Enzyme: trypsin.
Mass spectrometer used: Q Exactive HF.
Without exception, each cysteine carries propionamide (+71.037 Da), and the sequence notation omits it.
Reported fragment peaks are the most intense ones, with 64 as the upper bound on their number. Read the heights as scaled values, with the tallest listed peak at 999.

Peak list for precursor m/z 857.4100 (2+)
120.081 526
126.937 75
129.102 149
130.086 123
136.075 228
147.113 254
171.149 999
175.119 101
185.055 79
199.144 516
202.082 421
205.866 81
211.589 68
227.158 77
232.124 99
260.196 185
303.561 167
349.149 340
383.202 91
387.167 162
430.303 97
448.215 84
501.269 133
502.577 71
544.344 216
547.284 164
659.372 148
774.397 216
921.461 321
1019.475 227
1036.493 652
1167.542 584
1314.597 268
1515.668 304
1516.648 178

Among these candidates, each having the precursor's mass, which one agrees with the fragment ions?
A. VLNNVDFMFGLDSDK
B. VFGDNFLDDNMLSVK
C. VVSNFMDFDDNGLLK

The peptide is VVSNFMDFDDNGLLK (C). Totals of matched b and y ions: 1 for A, 1 for B and 13 for C.

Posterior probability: 0.99
Marked peaks: 171.149 a2 | 1036.493 y9 | 1167.542 y10 | 120.081 F immonium | 199.144 b2 | 202.082 internal SN | 349.149 internal SNF | 921.461 y8 | 1515.668 y13 | 1314.597 y11 | 147.113 y1 | 1019.475 y9-NH3 | 774.397 y7 | 544.344 y5 | 260.196 y2 | 547.284 b5 | 129.102 y1-H2O | 659.372 y6 | 130.086 y1-NH3 | 430.303 y4 | 448.215 internal VSNF